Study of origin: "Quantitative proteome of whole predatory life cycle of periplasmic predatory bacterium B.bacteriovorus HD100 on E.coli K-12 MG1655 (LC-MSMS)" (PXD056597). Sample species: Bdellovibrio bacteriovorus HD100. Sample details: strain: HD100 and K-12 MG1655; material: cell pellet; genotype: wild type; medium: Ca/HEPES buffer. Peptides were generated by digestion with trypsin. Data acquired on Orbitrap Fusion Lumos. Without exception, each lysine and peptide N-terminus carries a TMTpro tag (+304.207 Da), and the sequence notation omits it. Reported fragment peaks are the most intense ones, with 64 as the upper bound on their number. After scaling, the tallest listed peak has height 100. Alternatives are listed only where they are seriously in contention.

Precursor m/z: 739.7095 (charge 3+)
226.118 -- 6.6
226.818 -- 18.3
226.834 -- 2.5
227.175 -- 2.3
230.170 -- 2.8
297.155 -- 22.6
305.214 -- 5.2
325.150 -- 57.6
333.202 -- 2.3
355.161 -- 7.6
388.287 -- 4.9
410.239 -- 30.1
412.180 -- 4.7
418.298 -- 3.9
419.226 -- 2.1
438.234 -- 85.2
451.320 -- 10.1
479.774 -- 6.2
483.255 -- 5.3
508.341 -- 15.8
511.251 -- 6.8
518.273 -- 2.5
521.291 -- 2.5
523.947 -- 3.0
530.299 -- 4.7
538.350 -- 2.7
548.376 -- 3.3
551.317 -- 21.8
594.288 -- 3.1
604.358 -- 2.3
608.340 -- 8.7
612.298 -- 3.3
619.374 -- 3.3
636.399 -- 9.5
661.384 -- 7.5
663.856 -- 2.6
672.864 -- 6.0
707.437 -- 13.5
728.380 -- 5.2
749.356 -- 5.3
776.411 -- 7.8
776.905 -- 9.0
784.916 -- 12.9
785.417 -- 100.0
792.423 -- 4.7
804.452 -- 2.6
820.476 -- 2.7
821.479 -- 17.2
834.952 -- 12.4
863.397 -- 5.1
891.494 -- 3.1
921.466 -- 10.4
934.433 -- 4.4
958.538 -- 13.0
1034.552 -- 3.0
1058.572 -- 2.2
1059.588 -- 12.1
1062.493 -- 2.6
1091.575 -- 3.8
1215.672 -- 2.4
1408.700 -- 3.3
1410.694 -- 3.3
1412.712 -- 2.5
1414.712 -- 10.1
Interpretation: LENMEIGPEGNM(ox)MK [low, 50%]; LENMEIGPEGNMM(ox)K [low, 40%]
From protein: Valine--tRNA ligase (valS, A0A1Z3NBY0)
Position in protein: 790-803
Taxon: Bdellovibrio bacteriovorus
Peak labels, assuming the first: cleaved tag at 305.214; b1 at 418.298; y1 at 451.320; b3 at 661.384; b4 at 792.423; b5 at 921.466; b6 at 1034.552; b7 at 1091.575